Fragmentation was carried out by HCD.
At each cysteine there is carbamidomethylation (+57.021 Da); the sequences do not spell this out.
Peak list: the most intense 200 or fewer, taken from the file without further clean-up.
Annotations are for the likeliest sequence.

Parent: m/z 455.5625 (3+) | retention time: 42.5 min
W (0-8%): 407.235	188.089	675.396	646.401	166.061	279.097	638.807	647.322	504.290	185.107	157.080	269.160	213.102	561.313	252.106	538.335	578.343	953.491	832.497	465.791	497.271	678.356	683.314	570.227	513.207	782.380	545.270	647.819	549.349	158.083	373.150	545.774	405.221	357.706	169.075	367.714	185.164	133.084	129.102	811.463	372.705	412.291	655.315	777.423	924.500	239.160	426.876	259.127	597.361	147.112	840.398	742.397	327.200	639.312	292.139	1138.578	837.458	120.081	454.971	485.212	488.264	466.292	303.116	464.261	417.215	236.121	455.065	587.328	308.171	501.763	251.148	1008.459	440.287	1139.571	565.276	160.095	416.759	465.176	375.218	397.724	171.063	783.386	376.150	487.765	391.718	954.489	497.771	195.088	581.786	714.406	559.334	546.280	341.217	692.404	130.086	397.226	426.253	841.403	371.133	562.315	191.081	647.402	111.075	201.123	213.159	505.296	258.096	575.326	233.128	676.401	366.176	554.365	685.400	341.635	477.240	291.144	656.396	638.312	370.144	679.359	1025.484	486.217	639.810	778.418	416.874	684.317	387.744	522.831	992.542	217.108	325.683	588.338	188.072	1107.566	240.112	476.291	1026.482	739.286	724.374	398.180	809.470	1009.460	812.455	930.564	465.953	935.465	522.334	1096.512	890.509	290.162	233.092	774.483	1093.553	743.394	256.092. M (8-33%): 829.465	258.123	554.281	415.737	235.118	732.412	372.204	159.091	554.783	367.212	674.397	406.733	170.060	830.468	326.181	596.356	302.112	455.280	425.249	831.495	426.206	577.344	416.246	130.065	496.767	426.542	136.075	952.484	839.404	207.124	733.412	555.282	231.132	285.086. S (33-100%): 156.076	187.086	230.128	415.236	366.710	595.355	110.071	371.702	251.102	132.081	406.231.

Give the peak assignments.
y1 +H = 156.08, y2 +L = 269.16, y3 +G = 326.18, y4 +V = 425.25, y5 +L = 538.34, y6 +G = 595.36, y7 +H = 732.41, y7²⁺ = 366.71, y8 +P = 829.47, y8²⁺ = 415.24, y9²⁺ +Y = 496.77, y10²⁺ +D = 554.28, y11²⁺ +W = 647.32, b2 +AW = 258.12, b3 +D = 373.15, b10 = 1096.51, y2-H2O = 251.15, y3-H2O = 308.17, y11-H2O²⁺ = 638.31, b2-H2O = 240.11, a2 = 230.13, internal-LV-CO = 185.16, internal-HG = 195.09, internal-PH-CO = 207.12, internal-LV = 213.16, internal-PH = 235.12, internal-DY-CO = 251.10, internal-DY = 279.10, internal-PHG = 292.14, internal-WD = 302.11, internal-GLVG = 327.20, internal-DYP = 376.15, internal-YPH = 398.18, internal-PHGL = 405.22, internal-WDY = 465.18, internal-PHGLV = 504.29, internal-DYPH = 513.21, internal-PHGLVG = 561.31, Imm-H = 110.07, Imm-Y = 136.08, Imm-W = 159.09, Imm-H iso1 = 111.08, y1 iso1 = 157.08, Imm-W iso1 = 160.10, a2 iso1 = 231.13, internal-PH iso1 = 236.12, internal-DY-CO iso1 = 252.11, b2 iso1 = 259.13, internal-WD iso1 = 303.12, y7²⁺ iso1 = 367.21, y7²⁺ iso2 = 367.71, y8²⁺ iso1 = 415.74, y4 iso1 = 426.25, y9²⁺ iso1 = 497.27, y9²⁺ iso2 = 497.77, internal-PHGLV iso1 = 505.30, y10²⁺ iso1 = 554.78, y10²⁺ iso2 = 555.28, internal-PHGLVG iso1 = 562.32, y6 iso1 = 596.36, y6 iso2 = 597.36, y11²⁺ iso1 = 647.82, y7 iso1 = 733.41, y8 iso1 = 830.47

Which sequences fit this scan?
#1 AWDYPHGLVGLH, probability 99%

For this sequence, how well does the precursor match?
That is an error of -1.2 ppm, since the calculated m/z is 455.5630.

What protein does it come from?
Ubl carboxyl-terminal hydrolase 18 (USP18, Q9UMW8), residues 47 to 58.

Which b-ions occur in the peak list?
b2, b3 and b10.

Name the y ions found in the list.
y1, y2, y3, y4, y5, y6, y7, y8, y9, y10 and y11.